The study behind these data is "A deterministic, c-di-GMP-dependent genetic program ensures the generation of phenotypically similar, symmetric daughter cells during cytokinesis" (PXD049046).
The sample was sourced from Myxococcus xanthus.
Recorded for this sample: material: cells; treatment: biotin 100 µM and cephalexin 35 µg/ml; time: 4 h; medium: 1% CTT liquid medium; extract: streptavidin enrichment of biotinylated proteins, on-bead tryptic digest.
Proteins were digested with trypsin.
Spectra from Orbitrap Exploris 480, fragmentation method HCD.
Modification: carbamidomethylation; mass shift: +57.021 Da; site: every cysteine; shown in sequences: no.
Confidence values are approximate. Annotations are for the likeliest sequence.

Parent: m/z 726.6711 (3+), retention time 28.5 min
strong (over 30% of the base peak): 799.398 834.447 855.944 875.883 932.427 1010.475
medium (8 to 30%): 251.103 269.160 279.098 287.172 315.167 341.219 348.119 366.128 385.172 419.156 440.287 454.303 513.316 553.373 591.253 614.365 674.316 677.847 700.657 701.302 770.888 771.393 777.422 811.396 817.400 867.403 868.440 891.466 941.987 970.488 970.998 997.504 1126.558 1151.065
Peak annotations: 513.316 (y5) | 614.365 (y6) | 777.422 (y7) | 834.447 (y8) | 997.504 (y9) | 1126.558 (y10) | 875.883 (y16 2+) | 932.427 (y17 2+) | 1010.475 (y19 2+) | 315.167 (b4) | 287.172 (a4)
Top hit: GTGVISAEDAIEYGYTGPALR with a calcium ion in place of two protons (+37.947 Da); the site is not settled
Chance of being right: 0.40
Other contenders: something else, probability 0.60
Precursor neutral mass: 2176.991 Da